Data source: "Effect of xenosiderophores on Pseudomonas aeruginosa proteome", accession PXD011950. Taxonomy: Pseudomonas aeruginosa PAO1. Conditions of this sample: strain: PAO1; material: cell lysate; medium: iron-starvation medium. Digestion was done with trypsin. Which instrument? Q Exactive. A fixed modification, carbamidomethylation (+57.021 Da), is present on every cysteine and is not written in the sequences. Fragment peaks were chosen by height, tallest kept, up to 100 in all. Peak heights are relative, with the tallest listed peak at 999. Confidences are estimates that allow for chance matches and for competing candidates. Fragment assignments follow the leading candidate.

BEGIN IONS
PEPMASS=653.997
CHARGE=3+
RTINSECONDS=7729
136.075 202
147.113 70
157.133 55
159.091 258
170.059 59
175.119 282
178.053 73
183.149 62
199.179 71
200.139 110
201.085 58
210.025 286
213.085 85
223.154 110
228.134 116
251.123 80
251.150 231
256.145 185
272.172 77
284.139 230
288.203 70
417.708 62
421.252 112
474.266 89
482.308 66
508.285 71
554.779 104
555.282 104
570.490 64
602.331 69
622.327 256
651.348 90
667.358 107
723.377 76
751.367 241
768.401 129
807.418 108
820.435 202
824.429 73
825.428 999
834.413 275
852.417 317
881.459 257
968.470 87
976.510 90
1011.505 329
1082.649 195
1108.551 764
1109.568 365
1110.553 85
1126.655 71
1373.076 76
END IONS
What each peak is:
* 175.12 = y(1) +R
* 288.20 = y(2) +L
* 667.36 = y(5) +MTF
* 768.40 = y(6) +T
* 825.43 = y(7) +G
* 1011.51 = y(8) +W
* 1108.55 = y(9) +P
* 554.78 = y(9)^2+
* 251.15 = b(2) +HI
* 421.25 = b(4) +GL
* 508.29 = b(5) +S
* 622.33 = b(6) +N
* 751.37 = b(7) +E
* 852.42 = b(8) +T
* 807.42 = y(7)-H2O
* 834.41 = b(8)-H2O
* 417.71 = b(8)-H2O^2+
* 223.15 = a(2)
* 723.38 = a(7)
* 256.15 = int PW-CO
* 284.14 = int PW
* 159.09 = immonium W
* 555.28 = y(9)^2+ isotope
Suggested sequence: HIGLSNETPWGTMTFLR
Conf.: more likely than not, 80%
Could also be: HLGLSNETPWGTMTFLR, less likely, 15%
The I/L forms fit the peaks equally well.
Observed mass: 1958.969 Da